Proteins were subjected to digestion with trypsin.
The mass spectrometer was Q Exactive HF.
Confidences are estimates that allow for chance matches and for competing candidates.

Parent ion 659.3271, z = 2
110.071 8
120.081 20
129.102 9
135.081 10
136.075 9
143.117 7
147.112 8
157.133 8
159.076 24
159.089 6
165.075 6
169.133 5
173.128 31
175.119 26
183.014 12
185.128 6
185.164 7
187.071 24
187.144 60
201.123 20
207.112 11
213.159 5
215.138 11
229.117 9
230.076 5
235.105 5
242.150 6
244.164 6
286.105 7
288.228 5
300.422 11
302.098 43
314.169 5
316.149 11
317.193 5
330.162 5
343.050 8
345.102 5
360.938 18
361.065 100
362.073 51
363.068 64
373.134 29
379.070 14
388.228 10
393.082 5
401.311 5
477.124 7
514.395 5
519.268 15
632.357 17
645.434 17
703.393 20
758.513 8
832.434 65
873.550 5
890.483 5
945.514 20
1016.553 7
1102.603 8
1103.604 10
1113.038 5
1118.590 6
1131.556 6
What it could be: {"DADAIEALMAAAR": "very strong"}
PTMs: none; Formula: C54H92N16O20S; Monoisotopic mass: 1316.6395 Da; Precursor mass error: +0.1 ppm; Bonds covered: 10 of 12; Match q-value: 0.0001; Precursor neutral mass: 1316.640 Da; Order not shown by the fragments: D1-A2
Marked peaks: 175.12 (y1); 317.19 (y3); 388.23 (y4); 519.27 (y5); 632.36 (y6); 703.39 (y7); 832.43 (y8); 945.51 (y9); 1016.55 (y10); 187.07 (b2); 302.10 (b3); 373.13 (b4); 159.08 (a2); 314.17 (internal AIE)